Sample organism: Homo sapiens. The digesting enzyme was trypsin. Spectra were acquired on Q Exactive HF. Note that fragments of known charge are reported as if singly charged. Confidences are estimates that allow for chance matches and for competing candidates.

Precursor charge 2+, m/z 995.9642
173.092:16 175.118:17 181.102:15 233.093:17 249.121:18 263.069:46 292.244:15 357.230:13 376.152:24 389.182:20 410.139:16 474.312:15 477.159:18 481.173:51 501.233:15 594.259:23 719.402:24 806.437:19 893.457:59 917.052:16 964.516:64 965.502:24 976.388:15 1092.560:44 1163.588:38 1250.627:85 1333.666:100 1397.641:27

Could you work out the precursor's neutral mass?
Using (m/z − 1.00728) × 2, the mass is 1989.914 Da.

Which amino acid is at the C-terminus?
Arginine, written R.

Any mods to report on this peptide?
Modified: yes (oxidation on M3 and oxidation on M6).

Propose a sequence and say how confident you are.
AFM(+15.99)DIM(+15.99)SAQASSGSTSVLR (firm)

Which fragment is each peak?
175.118  y1
263.069  int(M(+15.99)D)
376.152  int(M(+15.99)DI)
410.139  int(FM(+15.99)D)
481.173  b4
594.259  b5
719.402  y7
806.437  y8
893.457  y9
964.516  y10
1092.560  y11
1163.588  y12
1250.627  y13
1333.666  y14-CH4SO

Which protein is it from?
RRP12-like protein (RRP12, Q5JTH9), residues 193 to 211.